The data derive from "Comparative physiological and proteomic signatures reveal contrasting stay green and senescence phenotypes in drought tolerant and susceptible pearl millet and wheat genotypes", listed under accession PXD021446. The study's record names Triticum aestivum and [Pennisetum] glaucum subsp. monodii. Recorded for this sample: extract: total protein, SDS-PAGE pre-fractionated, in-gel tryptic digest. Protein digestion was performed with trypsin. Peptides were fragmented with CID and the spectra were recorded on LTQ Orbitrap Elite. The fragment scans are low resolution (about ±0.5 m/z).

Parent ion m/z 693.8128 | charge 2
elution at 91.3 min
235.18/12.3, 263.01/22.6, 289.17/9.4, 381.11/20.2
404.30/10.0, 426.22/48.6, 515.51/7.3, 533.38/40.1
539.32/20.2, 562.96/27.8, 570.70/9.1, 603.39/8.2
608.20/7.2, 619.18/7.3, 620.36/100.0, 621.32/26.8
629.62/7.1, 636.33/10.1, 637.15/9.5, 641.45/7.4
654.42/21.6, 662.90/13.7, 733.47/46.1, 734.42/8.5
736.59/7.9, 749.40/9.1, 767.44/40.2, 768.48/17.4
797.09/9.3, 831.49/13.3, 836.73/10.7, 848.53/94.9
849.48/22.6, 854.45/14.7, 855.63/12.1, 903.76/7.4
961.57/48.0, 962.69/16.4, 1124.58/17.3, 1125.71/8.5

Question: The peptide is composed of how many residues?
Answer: 11 residues long.

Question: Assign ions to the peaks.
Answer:
y2 +NR	289.17
y3 +D	404.30
y4 +E	533.38
y5 +S	620.36
y6 +L	733.47
y7 +D	848.53
y8 +L	961.57
y9 +Y	1124.58
y9^2	562.96
b3 +DFY	426.22
b4 +L	539.32
b5 +D	654.42
b6 +L	767.44
b7 +S	854.45
y4-18	515.51
y5-17	603.39
y7-17	831.49
b5-18	636.33
b6-18	749.40
a2	235.18
y5 isotope	621.32
y6 isotope	734.42
b6 isotope	768.48
y7 isotope	849.48
y8 isotope	962.69
y9 isotope	1125.71

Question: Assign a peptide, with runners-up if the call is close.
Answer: DFYLDLSEDNR
P(correct): 0.99

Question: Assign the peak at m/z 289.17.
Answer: m/z: 289.17 | Ion: y2 | Description: the last 2 residues (NR), charge 1+

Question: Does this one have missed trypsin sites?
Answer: Zero missed sites.

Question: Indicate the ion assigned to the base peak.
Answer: The ion y5 accounts for m/z 620.36: the last 5 residues (SEDNR), charge 1+.

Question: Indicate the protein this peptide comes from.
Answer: GB1/RHD3-type G domain-containing protein (LOC123183089, A0A3B6A2A1, Triticum aestivum), residues 212 to 222; the same sequence is also encoded elsewhere (other genes: 2).